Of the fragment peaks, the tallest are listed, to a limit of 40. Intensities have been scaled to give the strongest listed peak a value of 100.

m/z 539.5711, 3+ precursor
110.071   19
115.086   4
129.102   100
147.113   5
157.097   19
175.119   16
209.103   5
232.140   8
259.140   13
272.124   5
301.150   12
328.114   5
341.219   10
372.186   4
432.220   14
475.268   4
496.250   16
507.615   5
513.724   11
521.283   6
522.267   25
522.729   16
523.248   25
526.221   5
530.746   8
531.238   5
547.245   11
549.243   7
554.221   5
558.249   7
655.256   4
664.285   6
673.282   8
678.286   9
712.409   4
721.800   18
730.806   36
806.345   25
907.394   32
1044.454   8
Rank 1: GVDTEAHTGAMDAEGR (very high, 99%)
Modified residues: none
Formula: C63H101N21O27S
Explained intensity: 68%
Bond coverage: 11 of 15
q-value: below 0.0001
Source protein: DNA protecting protein DprA (Amuc_0443, B2UNG9)
Position in protein: 153-168
Precursor neutral mass: 1615.691 Da
Residues whose order the peaks leave open: G1-V2, T4-E5, G9-A10, A13-E14
Explained peaks: Imm-H (110.071), a2 (129.102), b2 (157.097), y1 (175.119), internal AH (209.103), y2 (232.140), b3 (272.124), y4 (432.220), y10-H2O++ (513.724), y10++ (522.729), y5 (547.245), y11-H2O++ (549.243), y11++ (558.249), y13-H2O++ (664.285), y6 (678.286), b15++ (721.800), y14++ (730.806), y8 (806.345), y9 (907.394), y10 (1044.454)

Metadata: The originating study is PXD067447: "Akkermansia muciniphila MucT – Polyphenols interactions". Source species: Akkermansia muciniphila ATCC BAA-835. Sample details: strain: MucT (ATCC BAA-835); material: cells; medium: basal medium; treatment: vehicle control; time: 12 h. Proteolysis was carried out with trypsin. For these measurements the instrument was Orbitrap Exploris 480 and fragmentation was done by HCD.